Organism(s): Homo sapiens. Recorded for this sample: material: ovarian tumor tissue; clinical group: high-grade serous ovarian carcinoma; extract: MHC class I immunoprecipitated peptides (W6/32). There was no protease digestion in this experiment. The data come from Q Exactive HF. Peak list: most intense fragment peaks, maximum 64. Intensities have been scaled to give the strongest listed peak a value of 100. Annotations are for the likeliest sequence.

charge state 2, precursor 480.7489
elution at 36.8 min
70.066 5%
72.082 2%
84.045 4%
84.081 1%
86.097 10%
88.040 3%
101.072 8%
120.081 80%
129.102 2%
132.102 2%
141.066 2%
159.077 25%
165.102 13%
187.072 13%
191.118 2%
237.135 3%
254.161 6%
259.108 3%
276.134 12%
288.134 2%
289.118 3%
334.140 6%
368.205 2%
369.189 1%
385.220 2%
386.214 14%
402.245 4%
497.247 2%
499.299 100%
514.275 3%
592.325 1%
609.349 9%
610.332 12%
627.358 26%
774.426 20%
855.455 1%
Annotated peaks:
* 132.10 = y1 +I
* 402.25 = y3 +NR
* 499.30 = y4 +P
* 627.36 = y5 +Q
* 774.43 = y6 +F
* 187.07 = b2 +EG
* 334.14 = b3 +F
* 385.22 = y3-NH3
* 610.33 = y5-NH3
* 159.08 = a2
* 276.13 = int FQ
* 368.21 = int PNR
* 70.07 = Imm-P
* 84.05 = Imm-E-H2O
* 86.10 = Imm-L/I
* 101.07 = Imm-Q
* 120.08 = Imm-F
Sequences that fit:
- EGFQPNRI | firm, 99%
Elemental formula: C42H65N13O13; Calculated mass: 959.4825 Da; Mass error: +0.8 ppm; Share of listed intensity explained: 82%; Bonds covered: 5 of 7; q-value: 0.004; Source protein: Fibrillin-3 (FBN3, Q75N90); Position in protein: 1550-1557; Measured neutral mass: 959.483 Da